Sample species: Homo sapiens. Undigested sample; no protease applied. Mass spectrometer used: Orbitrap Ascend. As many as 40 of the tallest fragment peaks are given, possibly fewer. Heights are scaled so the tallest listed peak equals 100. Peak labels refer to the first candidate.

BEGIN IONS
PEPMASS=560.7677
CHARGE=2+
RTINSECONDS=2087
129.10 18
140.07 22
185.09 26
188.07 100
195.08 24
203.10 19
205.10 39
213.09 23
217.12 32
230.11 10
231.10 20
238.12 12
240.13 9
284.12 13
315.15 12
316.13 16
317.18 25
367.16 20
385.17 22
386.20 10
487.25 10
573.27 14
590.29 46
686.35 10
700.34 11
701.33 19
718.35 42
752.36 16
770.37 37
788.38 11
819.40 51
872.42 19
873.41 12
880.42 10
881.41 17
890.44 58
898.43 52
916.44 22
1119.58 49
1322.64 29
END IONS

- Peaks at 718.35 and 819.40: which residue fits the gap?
  Measured gap 101.05 versus residue mass 101.05: a match to threonine (T).

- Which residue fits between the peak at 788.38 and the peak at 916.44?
  The gap equals 128.06 and corresponds to glutamine (Q), which has a residue mass of 128.06.

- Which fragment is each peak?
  [(205.10, "y1+ +W"), (590.29, "y4+ +KEQ"), (718.35, "y5+ +Q"), (819.40, "y6+ +T"), (890.44, "y7+ +A"), (231.10, "b2+ +ET"), (788.38, "b7+"), (916.44, "b8+ +Q"), (315.15, "y2-H2O+"), (316.13, "y2-NH3+"), (573.27, "y4-NH3+"), (700.34, "y5-H2O+"), (701.33, "y5-NH3+"), (872.42, "y7-H2O+"), (873.41, "y7-NH3+"), (213.09, "b2-H2O+"), (284.12, "b3-H2O+"), (385.17, "b4-H2O+"), (770.37, "b7-H2O+"), (898.43, "b8-H2O+"), (203.10, "a2+"), (230.11, "TQ internal"), (386.20, "QKE internal"), (487.25, "TQKE internal")]

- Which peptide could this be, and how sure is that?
  ETATQKEQW - firm, 99%

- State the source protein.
  CD44 antigen (CD44, P16070), residues 395 to 403.

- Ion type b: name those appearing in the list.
  b2, b7 and b8.

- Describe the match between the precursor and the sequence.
  Computed m/z 560.7671, giving +1.1 ppm error.